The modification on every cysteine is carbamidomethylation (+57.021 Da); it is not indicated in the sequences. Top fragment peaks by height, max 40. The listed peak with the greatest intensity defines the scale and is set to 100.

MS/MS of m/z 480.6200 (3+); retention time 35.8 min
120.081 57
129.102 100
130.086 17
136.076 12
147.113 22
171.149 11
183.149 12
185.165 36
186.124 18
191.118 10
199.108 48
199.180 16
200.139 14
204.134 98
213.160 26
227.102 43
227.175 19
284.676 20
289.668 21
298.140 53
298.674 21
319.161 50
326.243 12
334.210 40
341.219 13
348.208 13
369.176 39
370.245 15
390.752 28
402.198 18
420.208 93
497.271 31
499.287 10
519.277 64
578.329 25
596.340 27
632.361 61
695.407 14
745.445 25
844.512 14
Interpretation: PEAAKVVILVTDGK (prob. 99%)
Share of listed intensity explained: 83%
Cleavages seen: 12 of 13
Residues the ladder does not order: P1-E2
Peak identities: 147.113 y1, 204.134 y2, 319.161 y3, 420.208 y4, 519.277 y5, 632.361 y6, 745.445 y7, 844.512 y8, 227.102 b2, 298.140 b3, 369.176 b4, 497.271 b5, 596.340 b6, 298.674 b6^2+, 695.407 b7, 348.208 b7^2+, 129.102 y1-18, 130.086 y1-17, 186.124 y2-18, 402.198 y4-18, 578.329 b6-18, 289.668 b6-18^2+, 199.108 a2, 185.165 int(VI-28), 199.180 int(IL-28), 200.139 int(AK), 213.160 int(VI), 227.175 int(IL), 326.243 int(VIL), 370.245 int(AAKV)

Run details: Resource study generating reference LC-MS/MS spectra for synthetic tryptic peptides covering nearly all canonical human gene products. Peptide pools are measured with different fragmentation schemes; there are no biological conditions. Sample details: run type: standard. How were the ions fragmented? By HCD. Material: synthetic peptides.